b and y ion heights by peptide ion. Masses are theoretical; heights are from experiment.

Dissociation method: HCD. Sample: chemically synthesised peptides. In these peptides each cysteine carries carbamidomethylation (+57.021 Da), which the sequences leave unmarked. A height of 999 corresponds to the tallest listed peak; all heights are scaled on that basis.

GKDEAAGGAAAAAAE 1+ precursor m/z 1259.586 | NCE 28
186.124/23 = b2
219.098/10 = y2
290.135/9 = y3
301.151/28 = b3
361.172/26 = y4
430.193/30 = b4
432.209/29 = y5
501.230/101 = b5
503.246/23 = y6
572.267/309 = b6
574.283/7 = y7
629.289/173 = b7
631.305/17 = y8
686.310/195 = b8
688.326/112 = y9
757.348/570 = b9
759.363/86 = y10
828.385/754 = b10
830.400/33 = y11
899.422/954 = b11
959.443/18 = y12
970.459/999 = b12
1041.496/971 = b13
1074.470/12 = y13
1112.533/749 = b14

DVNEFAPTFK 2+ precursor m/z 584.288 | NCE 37
147.113/112 = y1
215.103/258 = b2
282.163/3 = y5²⁺
294.181/346 = y2
329.146/99 = b3
395.229/124 = y3
458.188/41 = b4
492.282/999 = y4
563.319/328 = y5
710.387/230 = y6
839.430/70 = y7
953.473/91 = y8

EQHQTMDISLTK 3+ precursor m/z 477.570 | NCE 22
147.113/36 = y1
224.642/31 = y4²⁺
248.160/89 = y2
258.108/5 = b2
262.117/13 = b4²⁺
281.184/84 = y5²⁺
312.640/61 = b5²⁺
338.697/45 = y6²⁺
361.245/100 = y3
378.161/44 = b6²⁺
395.167/20 = b3
404.218/36 = y7²⁺
435.674/68 = b7²⁺
448.277/644 = y4
454.742/13 = y8²⁺
492.216/7 = b8²⁺
523.226/23 = b4
535.732/8 = b9²⁺
561.361/345 = y5
587.300/44 = y10²⁺
624.274/111 = b5
676.388/999 = y6
755.314/18 = b6
807.428/110 = y7
870.341/73 = b7
908.476/8 = y8
983.425/6 = b8